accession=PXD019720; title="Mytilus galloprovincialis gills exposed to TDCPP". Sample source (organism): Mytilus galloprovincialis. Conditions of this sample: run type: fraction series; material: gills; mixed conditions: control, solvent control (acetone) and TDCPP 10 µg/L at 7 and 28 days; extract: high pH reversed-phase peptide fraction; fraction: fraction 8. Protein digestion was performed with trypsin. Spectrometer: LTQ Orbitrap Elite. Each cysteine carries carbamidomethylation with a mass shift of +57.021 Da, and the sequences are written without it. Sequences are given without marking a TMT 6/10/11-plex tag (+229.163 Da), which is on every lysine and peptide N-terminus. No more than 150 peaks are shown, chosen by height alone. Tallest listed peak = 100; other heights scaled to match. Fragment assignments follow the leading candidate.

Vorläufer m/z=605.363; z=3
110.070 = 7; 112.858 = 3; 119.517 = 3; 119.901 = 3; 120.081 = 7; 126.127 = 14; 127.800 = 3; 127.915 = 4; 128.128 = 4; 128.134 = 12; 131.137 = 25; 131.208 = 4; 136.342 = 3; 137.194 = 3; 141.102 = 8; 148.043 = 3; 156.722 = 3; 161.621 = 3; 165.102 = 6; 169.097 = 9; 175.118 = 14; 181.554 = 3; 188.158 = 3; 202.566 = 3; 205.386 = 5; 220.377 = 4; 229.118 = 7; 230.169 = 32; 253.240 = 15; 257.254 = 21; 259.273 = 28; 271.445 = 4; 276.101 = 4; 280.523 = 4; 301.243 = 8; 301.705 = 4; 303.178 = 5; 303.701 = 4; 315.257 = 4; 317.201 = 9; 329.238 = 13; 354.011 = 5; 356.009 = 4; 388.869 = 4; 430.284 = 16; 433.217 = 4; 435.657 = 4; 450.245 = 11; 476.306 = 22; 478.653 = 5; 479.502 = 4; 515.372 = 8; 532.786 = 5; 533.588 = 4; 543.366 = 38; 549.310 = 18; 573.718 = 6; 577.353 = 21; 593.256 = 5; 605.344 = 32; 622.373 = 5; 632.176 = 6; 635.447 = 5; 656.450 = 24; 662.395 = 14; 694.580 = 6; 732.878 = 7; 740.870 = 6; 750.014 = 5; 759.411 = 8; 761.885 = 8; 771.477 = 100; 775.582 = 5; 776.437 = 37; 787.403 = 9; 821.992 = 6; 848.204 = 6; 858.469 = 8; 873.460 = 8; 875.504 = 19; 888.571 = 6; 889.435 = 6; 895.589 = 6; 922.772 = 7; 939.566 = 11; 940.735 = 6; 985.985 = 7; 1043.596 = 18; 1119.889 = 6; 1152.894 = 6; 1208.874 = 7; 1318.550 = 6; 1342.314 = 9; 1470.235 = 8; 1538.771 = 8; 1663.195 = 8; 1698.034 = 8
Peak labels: immonium F at 120.081; tag reporter at 126.127; tag reporter at 128.128; tag reporter at 128.134; tag reporter at 131.137; PA-CO internal at 141.102; PA internal at 169.097; y1 at 175.118; LD internal at 229.118; intact tag at 230.169; y2 at 303.178; b1 at 317.201; b2 at 430.284; y3-NH3 at 433.217; y3 at 450.245; a3 at 515.372; b3 at 543.366; y4 at 549.310; b4 at 656.450; y5 at 662.395; y6-NH3 at 759.411; b5 at 771.477; y6 at 776.437; y7 at 875.504; b7 at 939.566; y9 at 1043.596
What it could be:
1. SLLLDPAVNLVFQR, almost certain, 99%
Modified residues: only the fixed ones | Monoisotopic mass: 1813.0665 Da | Share of listed intensity explained: 49% | Protein's organism: Mytilus galloprovincialis | Neutral mass: 1813.067 Da | Stretches of unproven order: P6-A7